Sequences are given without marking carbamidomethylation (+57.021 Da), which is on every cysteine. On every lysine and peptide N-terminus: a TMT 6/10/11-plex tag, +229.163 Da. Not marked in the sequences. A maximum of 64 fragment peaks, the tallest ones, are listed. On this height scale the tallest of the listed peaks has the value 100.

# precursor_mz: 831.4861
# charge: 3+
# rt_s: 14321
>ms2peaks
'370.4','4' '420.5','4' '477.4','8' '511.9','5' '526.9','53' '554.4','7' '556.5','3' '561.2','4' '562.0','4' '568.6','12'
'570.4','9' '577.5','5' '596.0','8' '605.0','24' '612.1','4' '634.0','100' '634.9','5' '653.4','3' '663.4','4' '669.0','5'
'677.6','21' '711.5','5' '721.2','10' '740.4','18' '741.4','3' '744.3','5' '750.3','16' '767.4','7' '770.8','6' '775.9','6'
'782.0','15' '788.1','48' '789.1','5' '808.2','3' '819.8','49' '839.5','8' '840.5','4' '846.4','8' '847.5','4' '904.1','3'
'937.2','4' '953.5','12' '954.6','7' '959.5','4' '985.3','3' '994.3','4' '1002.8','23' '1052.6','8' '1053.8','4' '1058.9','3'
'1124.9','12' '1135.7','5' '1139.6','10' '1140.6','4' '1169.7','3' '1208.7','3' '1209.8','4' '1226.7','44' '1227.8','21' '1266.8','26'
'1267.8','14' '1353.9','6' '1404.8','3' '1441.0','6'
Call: NPLWVNVSSPPLLKDELL
Match probability: 99%
Could also be: nothing close
Modified residues: only the fixed ones; Calculated mass: 2491.4456 Da; Backbone bonds with an ion: 12 of 17; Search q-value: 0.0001; Source protein: Aldo-keto reductase family 1 member D1 (Akr1d1, P31210); Neutral mass: 2491.436 Da; Peptide ends: one end was not made by the enzyme; Residues whose order the peaks leave open: N1-L3, P11-L12, D15-E16
Peak assignments: 477.4 b6++; 526.9 b7++; 554.4 b3; 570.4 b8++; 605.0 b9-H2O++; 634.0 y9++; 653.4 b10-H2O++; 677.6 y10++; 721.2 y11++; 740.4 b4; 741.4 b4 13C; 767.4 b12++; 839.5 b5; 840.5 b5 13C; 846.4 y5; 847.5 y5 13C; 953.5 b6; 954.6 b6 13C; 959.5 y6; 1002.8 b14++; 1052.6 b7; 1053.8 b7 13C; 1124.9 b16++; 1139.6 b8; 1140.6 b8 13C; 1169.7 y8; 1208.7 b9-H2O; 1226.7 b9; 1227.8 b9 13C; 1266.8 y9; 1267.8 y9 13C; 1353.9 y10; 1441.0 y11

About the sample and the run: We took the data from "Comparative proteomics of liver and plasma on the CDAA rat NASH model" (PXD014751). Derived from Rattus norvegicus. The enzyme used for digestion was trypsin. Spectra were recorded on Orbitrap Fusion Lumos using CID fragmentation. Fragment m/z values are accurate only to about 0.5.